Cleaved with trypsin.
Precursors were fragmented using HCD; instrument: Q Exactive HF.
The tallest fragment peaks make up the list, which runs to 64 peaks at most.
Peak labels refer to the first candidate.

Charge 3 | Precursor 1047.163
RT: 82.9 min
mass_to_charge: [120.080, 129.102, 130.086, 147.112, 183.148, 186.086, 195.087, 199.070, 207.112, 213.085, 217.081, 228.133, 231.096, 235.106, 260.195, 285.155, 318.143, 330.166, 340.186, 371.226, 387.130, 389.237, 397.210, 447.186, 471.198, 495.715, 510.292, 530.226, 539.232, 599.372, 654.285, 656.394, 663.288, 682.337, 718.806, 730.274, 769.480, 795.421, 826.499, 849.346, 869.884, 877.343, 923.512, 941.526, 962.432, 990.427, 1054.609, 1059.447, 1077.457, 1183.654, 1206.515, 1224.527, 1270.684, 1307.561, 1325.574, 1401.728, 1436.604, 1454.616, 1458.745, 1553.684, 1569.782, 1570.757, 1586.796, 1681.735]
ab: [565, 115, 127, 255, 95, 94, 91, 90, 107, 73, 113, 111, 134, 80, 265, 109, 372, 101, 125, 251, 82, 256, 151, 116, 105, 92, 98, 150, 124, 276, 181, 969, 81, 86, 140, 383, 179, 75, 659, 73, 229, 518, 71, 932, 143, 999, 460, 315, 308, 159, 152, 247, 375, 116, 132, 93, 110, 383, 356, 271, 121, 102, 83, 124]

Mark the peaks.
- y1, 147.112
- y2, 260.195
- y3, 389.237
- y5, 599.372
- y6, 656.394
- y7, 769.480
- y8, 826.499
- y9, 941.526
- y10, 1054.609
- y11, 1183.654
- y12, 1270.684
- y13, 1401.728
- y14, 1458.745
- y15, 1586.796
- b2, 195.087
- b4, 471.198
- b7, 730.274
- b8, 877.343
- b9, 990.427
- b9++, 495.715
- b10, 1077.457
- b10++, 539.232
- b11, 1224.527
- b12, 1325.574
- b12++, 663.288
- b13, 1454.616
- b14, 1553.684
- b15, 1681.735
- b16++, 869.884
- y1-H2O, 129.102
- y1-NH3, 130.086
- y3-H2O, 371.226
- y9-H2O, 923.512
- y15-NH3, 1569.782
- b10-H2O, 1059.447
- b10-H2O++, 530.226
- b11-H2O, 1206.515
- b12-H2O, 1307.561
- b12-H2O++, 654.285
- b13-H2O, 1436.604
- b13-H2O++, 718.806
- a8, 849.346
- a9, 962.432
- internal QG, 186.086
- internal ES-H2O, 199.070
- internal SF-CO, 207.112
- internal TE-H2O, 213.085
- internal ES, 217.081
- internal VQ, 228.133
- internal TE, 231.096
- internal SF, 235.106
- internal VQG, 285.155
- internal TEV, 330.166
- internal PIE, 340.186
- internal GPIE, 397.210
- immonium F, 120.080

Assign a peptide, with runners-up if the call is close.
HGFESGDFISFTEVQGMSELN[+0.9840]GIGPIEIK, probability 0.99

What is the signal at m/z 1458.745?
The peak at m/z 1458.745 is the ion y14, which here means the last 14 residues (GMSELNGIGPIEIK), charge 1+.

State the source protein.
Ubiquitin-like modifier-activating enzyme 1 Y (Uba1y, P31254), residues 239 to 267.

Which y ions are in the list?
y1, y2, y3, y5, y6, y7, y8, y9, y10, y11, y12, y13, y14 and y15.